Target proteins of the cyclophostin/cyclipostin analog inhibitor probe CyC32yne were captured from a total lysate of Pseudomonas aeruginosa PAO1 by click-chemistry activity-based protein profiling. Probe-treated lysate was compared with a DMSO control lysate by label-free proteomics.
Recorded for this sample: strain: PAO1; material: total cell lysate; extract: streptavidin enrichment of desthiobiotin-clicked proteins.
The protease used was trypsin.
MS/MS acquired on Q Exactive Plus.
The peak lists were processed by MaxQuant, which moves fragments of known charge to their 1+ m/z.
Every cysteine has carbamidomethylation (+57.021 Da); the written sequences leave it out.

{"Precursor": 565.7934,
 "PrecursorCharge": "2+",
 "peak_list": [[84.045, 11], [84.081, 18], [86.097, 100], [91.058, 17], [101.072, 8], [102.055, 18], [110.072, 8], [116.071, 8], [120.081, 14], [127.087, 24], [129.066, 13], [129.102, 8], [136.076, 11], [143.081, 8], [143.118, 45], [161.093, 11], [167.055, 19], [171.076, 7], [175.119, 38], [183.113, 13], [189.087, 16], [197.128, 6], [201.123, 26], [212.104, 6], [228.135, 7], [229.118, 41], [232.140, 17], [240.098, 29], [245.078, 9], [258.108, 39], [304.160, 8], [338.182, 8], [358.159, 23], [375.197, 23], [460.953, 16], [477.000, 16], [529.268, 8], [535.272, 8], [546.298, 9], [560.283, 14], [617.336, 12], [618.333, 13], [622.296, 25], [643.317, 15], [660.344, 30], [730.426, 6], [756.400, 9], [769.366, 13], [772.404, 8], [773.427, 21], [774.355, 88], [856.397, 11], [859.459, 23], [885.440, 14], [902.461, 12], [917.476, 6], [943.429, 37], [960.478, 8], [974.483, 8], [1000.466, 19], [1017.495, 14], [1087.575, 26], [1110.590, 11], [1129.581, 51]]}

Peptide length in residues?
Peptide length = 9 residues.

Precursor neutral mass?
The m/z less the proton mass (1.00728), all multiplied by 2, is 1129.572 Da.

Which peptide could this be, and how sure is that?
LDELNK(carb)AER
P(correct): 0.90

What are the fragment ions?
84.05 immonium E-18, 86.10 immonium L/I, 102.06 immonium E, 175.12 y1, 201.12 a2, 229.12 b2, 304.16 y2, 358.16 b3, 375.20 y3, 529.27 y4-17, 546.30 y4, 643.32 y5-17, 660.34 y5, 756.40 b6, 773.43 y6, 885.44 y7-17, 902.46 y7, 1000.47 y8-17, 1017.50 y8

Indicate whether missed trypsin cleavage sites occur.
No missed cleavages.